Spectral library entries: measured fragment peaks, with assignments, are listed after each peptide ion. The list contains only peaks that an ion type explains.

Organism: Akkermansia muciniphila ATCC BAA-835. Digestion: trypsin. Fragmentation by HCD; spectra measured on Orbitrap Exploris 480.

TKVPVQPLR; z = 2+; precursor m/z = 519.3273
101.071   11 "imm Q"
169.133   14 "int(VP-CO)"
175.119   30 "y1"
197.128   11 "int(VP)"
212.139   30 "b2-H2O"
226.119   21 "int(QP)"
230.150   240 "b2"
257.163   13 "y4++"
311.207   69 "b3-H2O"
325.187   16 "int(PVQ)"
329.218   248 "b3"
355.222   67 "y6++"
368.229   19 "y3-NH3"
385.255   30 "y3"
404.756   27 "y7++"
513.316   29 "y4"
612.384   25 "y5"
692.411   17 "y6-NH3"
709.435   1000 "y6"
808.503   256 "y7"
Match confidence: almost certain, 99%

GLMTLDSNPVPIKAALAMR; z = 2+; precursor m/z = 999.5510
104.053   119 "imm M"
175.119   125 "y1"
233.096   56 "int(MT)"
302.153   91 "b3"
377.196   75 "y3"
385.190   132 "b4-H2O"
403.201   193 "b4"
461.206   77 "int(MTLD)"
490.284   55 "y4"
498.275   107 "b5-H2O"
516.286   55 "b5"
561.318   84 "y5"
631.311   56 "b6"
632.356   169 "y6"
684.401   111 "y13++"
700.332   56 "b7-H2O"
760.453   92 "y7"
798.459   59 "y15++"
814.374   59 "b8-H2O"
832.385   55 "b8"
848.973   111 "y16++"
914.498   69 "y17++"
914.996   98 "y17++ 13C"
970.587   783 "y9"
990.548   81 "prec-H2O++"
991.039   169 "prec-NH3++"
1069.657   81 "y10"
1166.708   1000 "y11"
1280.754   171 "y12"
1367.784   179 "y13"
1465.790   66 "y14-NH3"
1482.812   213 "y14"
1595.900   52 "y15"
Match confidence: almost certain, 99%

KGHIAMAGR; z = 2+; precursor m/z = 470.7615
110.071   747 "imm H"
175.119   476 "y1"
186.123   554 "b2"
378.202   603 "y7++"
406.714   258 "y8++"
505.254   1000 "y5"
618.339   814 "y6"
812.420   522 "y8"
Match confidence: almost certain, 99%